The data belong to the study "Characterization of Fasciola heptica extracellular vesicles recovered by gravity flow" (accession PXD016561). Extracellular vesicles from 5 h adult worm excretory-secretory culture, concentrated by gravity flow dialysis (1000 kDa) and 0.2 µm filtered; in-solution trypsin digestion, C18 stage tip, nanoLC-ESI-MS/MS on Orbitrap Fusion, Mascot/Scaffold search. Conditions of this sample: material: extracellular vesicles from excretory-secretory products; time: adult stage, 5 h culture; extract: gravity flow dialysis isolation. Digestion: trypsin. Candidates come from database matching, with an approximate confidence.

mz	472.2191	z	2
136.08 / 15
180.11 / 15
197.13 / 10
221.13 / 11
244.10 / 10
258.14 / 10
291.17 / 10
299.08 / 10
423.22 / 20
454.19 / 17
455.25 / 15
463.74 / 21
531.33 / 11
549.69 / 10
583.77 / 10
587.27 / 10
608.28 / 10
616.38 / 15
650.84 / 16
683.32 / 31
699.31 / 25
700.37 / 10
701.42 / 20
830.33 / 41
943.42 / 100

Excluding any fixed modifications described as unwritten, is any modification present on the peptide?
Yes. Modification(s): oxidation on M3.

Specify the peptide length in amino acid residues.
A total of 7 residues.

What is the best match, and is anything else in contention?
IMM(ox)EFEK
Probability: 85%
Alternatives: IM(ox)MEFEK (prob. 10%)
Too few site-determining ions to place the modification firmly.

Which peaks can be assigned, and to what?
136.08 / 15 [?]
180.11 / 15 [?]
197.13 / 10 [?]
221.13 / 11 [?]
244.10 / 10 [?]
258.14 / 10 [?]
291.17 / 10 [?]
299.08 / 10 [?]
423.22 / 20 [y3]
454.19 / 17 [?]
455.25 / 15 [?]
463.74 / 21 [?]
531.33 / 11 [?]
549.69 / 10 [?]
583.77 / 10 [?]
587.27 / 10 [?]
608.28 / 10 [?]
616.38 / 15 [?]
650.84 / 16 [?]
683.32 / 31 [?]
699.31 / 25 [y5]
700.37 / 10 [?]
701.42 / 20 [?]
830.33 / 41 [y6]
943.42 / 100 [?]